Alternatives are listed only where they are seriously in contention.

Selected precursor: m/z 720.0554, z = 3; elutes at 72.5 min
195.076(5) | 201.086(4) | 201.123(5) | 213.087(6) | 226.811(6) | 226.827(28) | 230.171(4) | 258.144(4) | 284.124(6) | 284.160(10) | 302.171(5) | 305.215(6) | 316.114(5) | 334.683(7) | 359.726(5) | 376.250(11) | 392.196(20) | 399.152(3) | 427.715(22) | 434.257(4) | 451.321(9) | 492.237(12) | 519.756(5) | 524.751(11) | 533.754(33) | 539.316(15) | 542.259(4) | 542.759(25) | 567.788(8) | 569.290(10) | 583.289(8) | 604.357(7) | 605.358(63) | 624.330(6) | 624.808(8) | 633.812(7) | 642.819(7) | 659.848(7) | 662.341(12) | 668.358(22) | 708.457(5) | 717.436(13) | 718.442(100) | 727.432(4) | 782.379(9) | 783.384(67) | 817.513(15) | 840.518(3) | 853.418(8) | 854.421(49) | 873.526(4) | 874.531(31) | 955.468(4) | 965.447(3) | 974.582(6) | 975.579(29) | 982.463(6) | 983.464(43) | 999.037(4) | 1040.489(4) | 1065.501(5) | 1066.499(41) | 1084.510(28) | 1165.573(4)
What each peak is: {"internal AE": 201.086, "internal TV": 201.123, "internal VTG": 258.144, "internal TVT-18": 284.160, "internal TVT": 302.171, "tag ion": 305.215, "internal EDA": 316.114, "y4^2": 359.726, "b1": 376.250, "y1": 451.321, "b2": 539.316, "y3": 605.358, "b3": 668.358, "y4": 718.442, "b4": 783.384, "y5": 817.513, "b5": 854.421, "y6": 874.531, "a6": 955.468, "b6-18": 965.447, "y7": 975.579, "b6": 983.464, "b7-18": 1066.499, "b7": 1084.510, "b8-18": 1165.573}
Best match: [TMTpro]-AYEDAETVTGVIN[Ammonia-loss]GK[TMTpro]
Reliability: 0.75
Lower-ranked matches: none

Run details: Digestion was done with trypsin. Spectra were acquired on Orbitrap Fusion Lumos.